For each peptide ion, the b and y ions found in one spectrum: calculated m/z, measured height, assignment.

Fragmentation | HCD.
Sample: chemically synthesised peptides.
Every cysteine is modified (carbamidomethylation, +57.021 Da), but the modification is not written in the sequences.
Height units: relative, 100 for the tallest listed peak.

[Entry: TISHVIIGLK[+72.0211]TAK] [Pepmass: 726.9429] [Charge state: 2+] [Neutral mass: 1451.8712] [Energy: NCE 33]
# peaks
	147.113,25.0% y(1)
	215.139,14.5% b(2)
	218.150,11.3% y(2)
	302.171,4.5% b(3)
	319.198,20.0% y(3)
	439.230,38.2% b(4)
	519.314,17.4% y(4)
	538.298,44.5% b(5)
	576.361,22.8% y(10) 2+
	619.877,18.9% y(11) 2+
	632.398,7.0% y(5)
	651.382,18.2% b(6)
	676.419,2.2% y(12) 2+
	689.419,47.2% y(6)
	764.466,10.2% b(7)
	802.503,46.3% y(7)
	821.488,7.9% b(8)
	915.587,100.0% y(8)
	934.572,8.9% b(9)
	1014.656,54.6% y(9)
	1134.688,4.9% b(10)
	1151.715,8.2% y(10)
	1238.747,22.5% y(11)

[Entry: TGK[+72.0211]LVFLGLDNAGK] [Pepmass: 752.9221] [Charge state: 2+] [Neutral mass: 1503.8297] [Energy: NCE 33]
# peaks
	147.113,4.7% y(1)
	159.076,2.0% b(2)
	204.134,8.6% y(2)
	275.171,8.1% y(3)
	359.193,100.0% b(3)
	389.214,18.1% y(4)
	472.277,24.6% b(4)
	504.241,14.7% y(5)
	571.345,7.6% b(5)
	617.325,6.3% y(6)
	674.347,47.4% y(7)
	718.413,2.1% b(6)
	787.431,28.1% y(8)
	934.499,65.9% y(9)
	1033.568,45.0% y(10)
	1146.652,30.3% y(11)
	1346.768,0.8% y(12)

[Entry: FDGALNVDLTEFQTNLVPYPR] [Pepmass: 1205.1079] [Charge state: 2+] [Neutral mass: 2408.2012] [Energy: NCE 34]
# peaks
	175.119,20.2% y(1)
	263.103,8.5% b(2)
	272.172,15.8% y(2)
	320.124,26.9% b(3)
	391.161,17.0% b(4)
	504.245,4.0% b(5)
	532.288,100.0% y(4)
	631.356,20.8% y(5)
	717.357,4.2% b(7)
	744.440,6.0% y(6)
	858.483,7.6% y(7)
	959.531,12.2% y(8)
	1087.589,10.1% y(9)
	1234.658,23.7% y(10)
	1363.700,17.5% y(11)
	1464.748,30.5% y(12)
	1577.832,12.7% y(13)
	1692.859,42.7% y(14)
	1778.859,8.9% b(16)
	1791.928,14.1% y(15)
	1905.970,7.8% y(16)

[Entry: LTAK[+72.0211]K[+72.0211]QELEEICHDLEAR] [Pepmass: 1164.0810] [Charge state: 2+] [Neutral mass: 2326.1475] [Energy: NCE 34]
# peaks
	175.119,85.9% y(1)
	215.139,27.3% b(2)
	246.156,68.5% y(2)
	286.176,4.7% b(3)
	375.199,25.1% y(3)
	486.292,45.5% b(4)
	488.283,100.0% y(4)
	603.310,51.2% y(5)
	686.408,24.6% b(5)
	740.369,56.2% y(6)
	814.467,7.4% b(6)
	943.509,11.5% b(7)
	1041.507,6.6% b(16) 2+
	1056.594,9.0% b(8)

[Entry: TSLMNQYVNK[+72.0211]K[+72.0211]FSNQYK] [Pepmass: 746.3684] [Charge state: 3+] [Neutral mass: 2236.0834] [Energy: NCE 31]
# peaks
	147.113,42.1% y(1)
	189.087,18.2% b(2)
	302.171,24.4% b(3)
	310.176,25.3% y(2)
	393.693,0.4% y(6) 2+
	433.212,5.4% b(4)
	438.235,8.1% y(3)
	493.751,3.9% y(7) 2+
	547.254,8.3% b(5)
	552.278,29.1% y(4)
	593.809,6.3% y(8) 2+
	626.306,0.8% b(10) 2+
	639.310,77.5% y(5)
	650.830,16.0% y(9) 2+
	675.313,34.1% b(6)
	700.364,13.9% y(10) 2+
	726.364,5.2% b(11) 2+
	786.378,100.0% y(6)
	838.376,4.0% b(7)
	843.414,4.1% b(13) 2+
	937.445,9.9% b(8)
	986.494,52.6% y(7)
	1045.996,1.0% b(16) 2+
	1251.604,9.6% b(10)
	1300.653,20.0% y(9)
	1399.722,1.2% y(10)

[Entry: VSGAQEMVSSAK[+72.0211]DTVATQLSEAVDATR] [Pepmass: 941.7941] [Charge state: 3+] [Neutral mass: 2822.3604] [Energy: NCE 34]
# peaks
	175.119,36.8% y(1)
	187.108,5.9% b(2)
	244.129,8.7% b(3)
	276.167,8.1% y(2)
	315.166,7.4% b(4)
	347.204,42.9% y(3)
	462.231,30.8% y(4)
	561.299,15.6% y(5)
	572.267,10.8% b(6)
	632.336,28.5% y(6)
	703.308,31.4% b(7)
	761.379,30.4% y(7)
	802.376,25.0% b(8)
	848.411,100.0% y(8)
	889.408,7.1% b(9)
	961.495,52.9% y(9)
	976.440,5.4% b(10)
	1047.478,10.3% b(11)
	1089.553,18.8% y(10)
	1190.601,43.3% y(11)
	1247.594,7.5% b(12)
	1261.638,54.1% y(12)
	1360.707,10.6% y(13)